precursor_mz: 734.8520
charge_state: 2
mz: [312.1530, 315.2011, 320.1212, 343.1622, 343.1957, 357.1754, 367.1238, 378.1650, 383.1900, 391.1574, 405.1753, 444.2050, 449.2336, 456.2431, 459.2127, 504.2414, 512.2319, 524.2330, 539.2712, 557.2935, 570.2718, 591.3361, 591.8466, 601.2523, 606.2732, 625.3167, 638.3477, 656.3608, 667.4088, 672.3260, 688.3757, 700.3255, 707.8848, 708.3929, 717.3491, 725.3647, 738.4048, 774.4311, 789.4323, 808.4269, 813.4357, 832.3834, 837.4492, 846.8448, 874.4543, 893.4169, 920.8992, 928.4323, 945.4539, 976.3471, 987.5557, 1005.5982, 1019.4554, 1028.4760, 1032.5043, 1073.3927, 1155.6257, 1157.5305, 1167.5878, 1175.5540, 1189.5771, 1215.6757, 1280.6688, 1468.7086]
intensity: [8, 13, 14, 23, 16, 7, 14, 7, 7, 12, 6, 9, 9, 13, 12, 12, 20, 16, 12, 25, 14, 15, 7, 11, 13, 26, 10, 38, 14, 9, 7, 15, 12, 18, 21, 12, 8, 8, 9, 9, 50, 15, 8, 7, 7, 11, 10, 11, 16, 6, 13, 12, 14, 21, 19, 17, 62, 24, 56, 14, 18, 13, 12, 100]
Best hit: FDGALNVDLTEFQ
Match confidence: 0.99
PTMs: none
Calculated mass: 1467.6882 Da
Mass error: +0.9 ppm
Backbone bonds with an ion: 7 of 12
Assignments: 524.23: y4, 320.12: b3 +FDG, 391.16: b4 +A, 504.24: b5 +L, 717.35: b7 +NV, 832.38: b8 +D, 945.45: b9 +L, 1175.55: b11 +TE, 405.18: y3-H2O, 1189.58: y11-NH3, 601.25: b6-NH3, 700.33: b7-NH3, 928.43: b9-NH3, 1028.48: b10-H2O, 1157.53: b11-H2O

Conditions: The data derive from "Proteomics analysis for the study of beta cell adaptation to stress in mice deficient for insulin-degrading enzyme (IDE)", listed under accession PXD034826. The sample under study is from Mus musculus. Sample conditions: strain: NOD; material: pancreatic islets. Proteins were subjected to digestion with trypsin. The data come from timsTOF. Fragment peaks have been charge-reduced to 1+ wherever their charge could be determined.